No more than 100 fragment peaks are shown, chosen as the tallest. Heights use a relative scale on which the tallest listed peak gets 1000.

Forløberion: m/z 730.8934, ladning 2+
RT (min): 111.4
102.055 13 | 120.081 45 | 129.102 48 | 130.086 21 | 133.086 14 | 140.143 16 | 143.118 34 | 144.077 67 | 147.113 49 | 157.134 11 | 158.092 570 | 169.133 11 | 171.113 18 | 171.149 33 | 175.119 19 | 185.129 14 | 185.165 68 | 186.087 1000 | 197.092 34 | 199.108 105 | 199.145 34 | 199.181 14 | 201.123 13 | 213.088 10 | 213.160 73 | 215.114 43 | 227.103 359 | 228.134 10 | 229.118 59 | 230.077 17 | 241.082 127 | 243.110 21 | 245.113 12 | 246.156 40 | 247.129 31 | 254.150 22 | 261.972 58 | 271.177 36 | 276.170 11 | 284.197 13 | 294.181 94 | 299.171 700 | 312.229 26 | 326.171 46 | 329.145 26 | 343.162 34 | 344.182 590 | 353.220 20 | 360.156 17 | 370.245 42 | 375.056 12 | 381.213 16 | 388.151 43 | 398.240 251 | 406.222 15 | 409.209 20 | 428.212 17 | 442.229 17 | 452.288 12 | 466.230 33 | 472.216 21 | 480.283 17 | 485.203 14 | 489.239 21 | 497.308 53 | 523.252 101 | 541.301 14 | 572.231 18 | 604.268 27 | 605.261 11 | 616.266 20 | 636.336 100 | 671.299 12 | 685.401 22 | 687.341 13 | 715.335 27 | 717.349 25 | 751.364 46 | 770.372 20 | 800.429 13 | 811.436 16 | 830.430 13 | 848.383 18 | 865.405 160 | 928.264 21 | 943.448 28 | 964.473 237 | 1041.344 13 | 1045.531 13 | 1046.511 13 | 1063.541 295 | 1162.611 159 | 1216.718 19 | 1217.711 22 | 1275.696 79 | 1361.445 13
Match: [Carbamidomethyl]-GALVVVNDLGGDFK
Match confidence: moderate
Competing matches: none
Observed mass: 1459.772 Da
Assignments:
120.081 F immonium
129.102 y1-H2O+
130.086 y1-NH3+
143.118 int. LG-CO
147.113 y1+
157.134 int. AL-CO
158.092 a2+
171.113 int. LG
171.149 int. VV-CO
185.129 int. AL
185.165 int. LV-CO
186.087 b2+
199.145 int. VV
201.123 int. DL-CO
213.160 int. LV
228.134 int. LGG
229.118 int. DL
230.077 int. ND
271.177 a3+
276.170 y2-H2O+
284.197 int. ALV
294.181 y2+
299.171 b3+
312.229 int. LVV
329.145 int. VND
343.162 int. NDL
370.245 a4+
398.240 b4+
409.209 y3+
428.212 int. VVND
442.229 int. VNDL
466.230 y4+
497.308 b5+
523.252 y5+
636.336 y6+
751.364 y7+
848.383 y8-NH3+
865.405 y8+
964.473 y9+
1045.531 y10-H2O+
1046.511 y10-NH3+
1063.541 y10+
1162.611 y11+
1275.696 y12+

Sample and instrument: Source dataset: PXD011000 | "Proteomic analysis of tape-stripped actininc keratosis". In terms of species, the sample is from Homo sapiens. The sample: material: skin stratum corneum (tape strip); clinical group: normal skin. Digestion: trypsin. MS instrument: Q Exactive | fragmentation: HCD.